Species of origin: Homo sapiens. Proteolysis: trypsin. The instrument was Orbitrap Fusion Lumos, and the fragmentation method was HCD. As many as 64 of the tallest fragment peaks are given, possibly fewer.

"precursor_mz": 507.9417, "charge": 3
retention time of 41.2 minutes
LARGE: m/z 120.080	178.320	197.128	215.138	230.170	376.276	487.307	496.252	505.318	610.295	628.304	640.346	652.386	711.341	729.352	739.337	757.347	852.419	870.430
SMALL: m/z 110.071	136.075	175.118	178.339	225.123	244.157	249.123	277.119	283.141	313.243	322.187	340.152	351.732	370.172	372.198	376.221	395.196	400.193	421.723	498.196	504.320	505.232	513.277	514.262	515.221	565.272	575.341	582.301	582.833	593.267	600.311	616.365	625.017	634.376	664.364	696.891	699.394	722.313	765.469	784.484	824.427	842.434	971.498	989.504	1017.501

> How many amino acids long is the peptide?
It contains 10 residues.

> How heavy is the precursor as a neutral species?
Evaluating 3 × (m/z − 1.00728) gives 1520.803 Da.

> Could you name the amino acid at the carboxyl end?
Residue: lysine (K).

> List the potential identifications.
ELDRNELFEK(+229.16)
How sure: 0.99

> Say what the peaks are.
y1 at 376.276; y2 at 505.318; y3 at 652.386; y4 at 765.469; y7^2+ at 582.833; y8^2+ at 640.346; y9^2+ at 696.891; b4 at 514.262; b5 at 628.304; b6 at 757.347; b7 at 870.430; b8 at 1017.501; y2-H2O at 487.307; y2-H2O^2+ at 244.157; y3-H2O at 634.376; b2-H2O at 225.123; b3-H2O at 340.152; b4-H2O at 496.252; b4-NH3^2+ at 249.123; b5-H2O at 610.295; b6-H2O at 739.337; b6-H2O^2+ at 370.172; b7-H2O at 852.419; a2 at 215.138; a5 at 600.311; a6 at 729.352; a7 at 842.434; a8 at 989.504; FE internal at 277.119; RNE internal at 400.193; RNEL internal at 513.277; DRNE internal at 515.221; imm(F) at 120.080; whole tag at 230.170

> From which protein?
Dynamin-like GTPase OPA1, mitochondrial (OPA1, O60313), residues 587 to 596.

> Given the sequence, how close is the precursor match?
From the calculated m/z, 507.9419, an error of -0.3 ppm follows.

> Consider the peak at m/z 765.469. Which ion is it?
m/z 765.469 is identified as y4, representing the last 4 residues (LFEK), charge 1+.

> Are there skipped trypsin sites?
missed=1; after R4.